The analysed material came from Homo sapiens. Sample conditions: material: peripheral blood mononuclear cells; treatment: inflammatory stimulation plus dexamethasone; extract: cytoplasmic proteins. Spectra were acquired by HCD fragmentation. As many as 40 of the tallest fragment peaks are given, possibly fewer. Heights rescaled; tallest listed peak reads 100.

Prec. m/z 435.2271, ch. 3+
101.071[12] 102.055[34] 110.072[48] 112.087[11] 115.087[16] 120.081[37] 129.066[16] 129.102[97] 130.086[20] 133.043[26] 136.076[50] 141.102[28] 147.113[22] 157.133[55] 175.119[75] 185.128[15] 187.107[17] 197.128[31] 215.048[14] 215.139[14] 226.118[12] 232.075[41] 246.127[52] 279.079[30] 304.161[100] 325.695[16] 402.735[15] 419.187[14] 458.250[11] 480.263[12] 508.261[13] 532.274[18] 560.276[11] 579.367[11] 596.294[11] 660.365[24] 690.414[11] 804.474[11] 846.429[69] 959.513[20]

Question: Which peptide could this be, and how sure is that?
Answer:
1. IAC[Carbamidomethyl]IGEKLDER, near certain, 99%

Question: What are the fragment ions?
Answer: E immonium (102.055); R-17 immonium (112.087); C(cam) immonium (133.043); a2 (157.133); y1 (175.119); b2 (185.128); y2 (304.161); y3 (419.187); y8(2+) (480.263); y4 (532.274); y9(2+) (560.276); y5 (660.365); y7 (846.429); y8 (959.513)

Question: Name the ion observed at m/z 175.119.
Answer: The annotation at m/z 175.119 is y1, which stands for the last residue (R), charge 1+.

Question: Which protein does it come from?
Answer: Triosephosphate isomerase (TPI1, P60174), residues 125 to 135.